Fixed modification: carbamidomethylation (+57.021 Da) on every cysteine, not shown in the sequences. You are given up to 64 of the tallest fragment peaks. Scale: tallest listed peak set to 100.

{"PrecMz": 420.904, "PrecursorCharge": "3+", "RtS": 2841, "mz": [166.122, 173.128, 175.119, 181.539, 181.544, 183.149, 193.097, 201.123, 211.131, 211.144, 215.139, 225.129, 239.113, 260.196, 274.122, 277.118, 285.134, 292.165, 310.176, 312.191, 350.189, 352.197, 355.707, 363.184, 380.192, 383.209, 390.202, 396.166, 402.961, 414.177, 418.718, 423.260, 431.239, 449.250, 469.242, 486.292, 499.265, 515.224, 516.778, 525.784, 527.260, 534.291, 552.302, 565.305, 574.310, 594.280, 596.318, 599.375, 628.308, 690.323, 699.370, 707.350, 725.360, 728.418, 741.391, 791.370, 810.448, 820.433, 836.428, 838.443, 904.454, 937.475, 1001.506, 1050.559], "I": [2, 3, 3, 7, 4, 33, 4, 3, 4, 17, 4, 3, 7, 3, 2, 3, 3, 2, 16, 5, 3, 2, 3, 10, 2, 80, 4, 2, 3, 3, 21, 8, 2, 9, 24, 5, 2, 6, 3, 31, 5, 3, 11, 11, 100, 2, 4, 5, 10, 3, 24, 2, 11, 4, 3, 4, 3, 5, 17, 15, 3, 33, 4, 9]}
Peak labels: y2 = 310.176 | y3 = 423.260 | y4 = 552.302 | y5 = 699.370 | y5++ = 350.189 | y6 = 836.428 | y6++ = 418.718 | y7 = 937.475 | y7++ = 469.242 | y8 = 1050.559 | y8++ = 525.784 | y9++ = 574.310 | y9+++ = 383.209 | b2 = 211.144 | b7 = 838.443 | y2-H2O = 292.165 | y4-H2O = 534.291 | y8-H2O++ = 516.778 | y9-H2O++ = 565.305 | b7-H2O = 820.433 | a2 = 183.149 | a7 = 810.448 | int(LT) = 215.139 | int(TH) = 239.113 | int(FE) = 277.118 | int(HF) = 285.134 | int(PLT) = 312.191 | int(LTH) = 352.197 | int(FEL) = 390.202 | int(HFE-H2O) = 396.166 | int(HFE) = 414.177 | int(PLTH) = 449.250 | int(LTHF) = 499.265 | int(THFE) = 515.224 | int(HFEL) = 527.260 | int(PLTHF) = 596.318 | int(PLTHFE) = 725.360
Suggested sequence: LPLTHFELYK
Probability: 0.99
PTMs: none
Formula: C62H93N13O15
Matched intensity: 84%
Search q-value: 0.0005
Source protein: 26S proteasome regulatory subunit 6B (PSMC4, P43686)
Taxon: Homo sapiens
Precursor neutral mass: 1259.690 Da

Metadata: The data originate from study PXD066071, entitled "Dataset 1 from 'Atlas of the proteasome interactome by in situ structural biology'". The sample was obtained from Homo sapiens. Sample conditions: treatment: in situ SDA crosslinking with UV; fraction: SEC fraction 10. Proteolytic enzyme: trypsin. Acquisition instrument: Orbitrap Eclipse.